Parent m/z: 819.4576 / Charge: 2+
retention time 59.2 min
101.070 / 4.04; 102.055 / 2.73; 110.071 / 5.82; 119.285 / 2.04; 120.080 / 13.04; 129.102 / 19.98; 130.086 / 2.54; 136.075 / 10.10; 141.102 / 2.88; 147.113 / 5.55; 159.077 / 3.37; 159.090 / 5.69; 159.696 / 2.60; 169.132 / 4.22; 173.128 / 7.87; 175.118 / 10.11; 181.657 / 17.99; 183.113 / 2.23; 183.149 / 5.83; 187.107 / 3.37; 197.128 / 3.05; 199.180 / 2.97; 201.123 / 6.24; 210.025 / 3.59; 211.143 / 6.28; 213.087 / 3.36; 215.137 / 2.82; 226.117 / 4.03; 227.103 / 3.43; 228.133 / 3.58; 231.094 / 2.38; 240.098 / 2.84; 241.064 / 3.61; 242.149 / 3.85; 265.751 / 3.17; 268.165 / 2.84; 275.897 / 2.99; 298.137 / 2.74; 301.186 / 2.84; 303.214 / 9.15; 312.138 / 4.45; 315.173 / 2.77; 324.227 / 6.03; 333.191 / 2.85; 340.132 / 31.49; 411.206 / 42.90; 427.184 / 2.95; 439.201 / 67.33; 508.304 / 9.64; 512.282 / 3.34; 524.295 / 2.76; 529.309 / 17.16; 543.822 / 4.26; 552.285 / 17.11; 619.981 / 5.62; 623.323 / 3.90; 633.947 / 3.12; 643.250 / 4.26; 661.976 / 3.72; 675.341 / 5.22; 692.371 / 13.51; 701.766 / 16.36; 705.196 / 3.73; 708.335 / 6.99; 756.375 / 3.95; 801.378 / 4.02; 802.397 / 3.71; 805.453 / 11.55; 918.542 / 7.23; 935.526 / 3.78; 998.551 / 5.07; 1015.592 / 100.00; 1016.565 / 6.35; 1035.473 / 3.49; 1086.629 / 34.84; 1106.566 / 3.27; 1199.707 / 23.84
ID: C[Pyro-carbamidomethyl]PVVLAPLLYPEKR
Certainty: medium, 75%
Also possible: anything else [very low, 25%]
Measured neutral mass: 1636.901 Da
What each peak is: y1 175.118 | y2 303.214 | y4 529.309 | y5 692.371 | y6 805.453 | y7 918.542 | y8 1015.592 | y8(2+) 508.304 | y9 1086.629 | y9(2+) 543.822 | y10 1199.707 | b2 241.064 | b3 340.132 | b4 439.201 | b5 552.285 | b6 623.323 | y4-NH3 512.282 | y5-NH3 675.341 | a3 312.138 | a4 411.206 | int. PV-CO 169.132 | int. PL-CO 183.149 | int. PV 197.128 | int. PL 211.143 | int. PE 227.103 | int. PLL 324.227 | immonium E 102.055 | immonium Y 136.075

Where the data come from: The sample originates from Mus musculus. The sample: material: keratinocytes; genotype: Cre-inducible TurboID-MAP3K1 transgenic. Proteins were digested with trypsin. MS2 spectra: HCD, acquired on Orbitrap Eclipse.